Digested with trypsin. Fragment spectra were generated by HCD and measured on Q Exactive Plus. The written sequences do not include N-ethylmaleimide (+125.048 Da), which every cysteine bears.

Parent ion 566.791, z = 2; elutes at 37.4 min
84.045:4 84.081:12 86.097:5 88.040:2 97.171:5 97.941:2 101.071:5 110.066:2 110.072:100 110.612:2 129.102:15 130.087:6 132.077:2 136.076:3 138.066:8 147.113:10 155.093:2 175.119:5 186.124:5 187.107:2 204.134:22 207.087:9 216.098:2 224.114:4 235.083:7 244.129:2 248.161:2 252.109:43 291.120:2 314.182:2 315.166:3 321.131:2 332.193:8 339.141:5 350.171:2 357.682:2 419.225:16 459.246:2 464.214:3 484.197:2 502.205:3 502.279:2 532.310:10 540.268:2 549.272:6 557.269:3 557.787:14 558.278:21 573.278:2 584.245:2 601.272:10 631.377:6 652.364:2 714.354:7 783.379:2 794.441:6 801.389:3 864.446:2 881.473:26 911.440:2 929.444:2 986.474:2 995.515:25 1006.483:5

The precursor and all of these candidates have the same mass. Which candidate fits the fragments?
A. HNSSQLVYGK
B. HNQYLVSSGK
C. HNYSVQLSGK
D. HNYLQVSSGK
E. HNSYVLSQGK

It's E: HNSYVLSQGK. How many b and y ions does each candidate match? 9 for A, 7 for B, 11 for C, 7 for D and 18 for E.

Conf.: very high
Peak identities: 110.072 (H immonium); 252.109 (b2); 881.473 (y8); 995.515 (y9); 204.134 (y2); 558.278 (precursor-NH3^2); 419.225 (y4); 129.102 (y1-H2O); 557.787 (precursor-H2O^2); 84.081 (K-NH3 immonium); 147.113 (y1); 532.310 (y5); 601.272 (b5); 332.193 (y3); 235.083 (b2-NH3); 714.354 (b6); 794.441 (y7); 631.377 (y6); 130.087 (y1-NH3); 86.097 (L/I immonium); 101.071 (Q immonium); 186.124 (y2-H2O); 339.141 (b3); 224.114 (a2); 84.045 (Q-NH3 immonium); 315.166 (y3-NH3); 502.205 (b4); 136.076 (Y immonium); 464.214 (int(NSYV)); 801.389 (b7); 783.379 (b7-H2O); 911.440 (b8-H2O); 357.682 (b6^2); 986.474 (b9); 187.107 (y2-NH3); 584.245 (b5-NH3); 314.182 (y3-H2O); 484.197 (b4-H2O); 350.171 (int(SYV)); 864.446 (y8-NH3); 929.444 (b8); 216.098 (int(SQ)); 321.131 (b3-H2O); 573.278 (a5)